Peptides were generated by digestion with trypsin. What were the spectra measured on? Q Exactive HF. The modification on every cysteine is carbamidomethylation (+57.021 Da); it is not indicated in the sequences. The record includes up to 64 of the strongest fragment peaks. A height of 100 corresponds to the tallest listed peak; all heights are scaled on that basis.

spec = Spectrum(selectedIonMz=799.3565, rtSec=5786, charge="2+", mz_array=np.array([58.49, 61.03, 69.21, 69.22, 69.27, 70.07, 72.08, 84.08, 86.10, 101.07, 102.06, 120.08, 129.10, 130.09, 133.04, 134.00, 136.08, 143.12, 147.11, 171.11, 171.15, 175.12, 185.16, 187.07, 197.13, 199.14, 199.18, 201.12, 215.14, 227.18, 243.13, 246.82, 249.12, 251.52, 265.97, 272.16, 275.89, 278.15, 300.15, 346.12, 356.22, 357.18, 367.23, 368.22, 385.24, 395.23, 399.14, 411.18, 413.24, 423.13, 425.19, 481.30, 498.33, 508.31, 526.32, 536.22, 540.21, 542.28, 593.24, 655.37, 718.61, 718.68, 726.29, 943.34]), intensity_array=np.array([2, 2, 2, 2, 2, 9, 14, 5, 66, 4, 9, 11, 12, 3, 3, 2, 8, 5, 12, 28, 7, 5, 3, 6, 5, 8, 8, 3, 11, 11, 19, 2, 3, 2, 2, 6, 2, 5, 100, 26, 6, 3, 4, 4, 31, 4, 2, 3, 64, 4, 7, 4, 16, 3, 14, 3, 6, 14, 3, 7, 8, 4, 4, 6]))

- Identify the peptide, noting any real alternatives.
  {"LGEIIEGCWDM(+15.99)MK": "95%"}

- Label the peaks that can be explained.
  b3 300.15
imm(L/I) 86.10
b4 413.24
a4 385.24
b2 171.11
int(EI) 243.13
a5 498.33
b5 526.32
y1 147.11
y1-H2O 129.10
int(II) 227.18
int(EI-CO) 215.14
imm(E) 102.06
int(II-CO) 199.18
b6 655.37
y3 425.19
y4 540.21
int(EII) 356.22
a3 272.16
y7 943.34
int(GE) 187.07
y2 278.15
imm(K-NH3) 84.08
a2 143.12
y5 726.29
b4-H2O 395.23
y9^2+ 593.24
imm(C(cam)) 133.04
b5-H2O 508.31
y1-NH3 130.09

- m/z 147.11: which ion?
  m/z 147.11 is identified as y1, representing the last residue (K), charge 1+.

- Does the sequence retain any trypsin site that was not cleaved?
  No site was missed.

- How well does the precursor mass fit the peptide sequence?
  Error -0.1 ppm vs. calculated m/z 799.3566.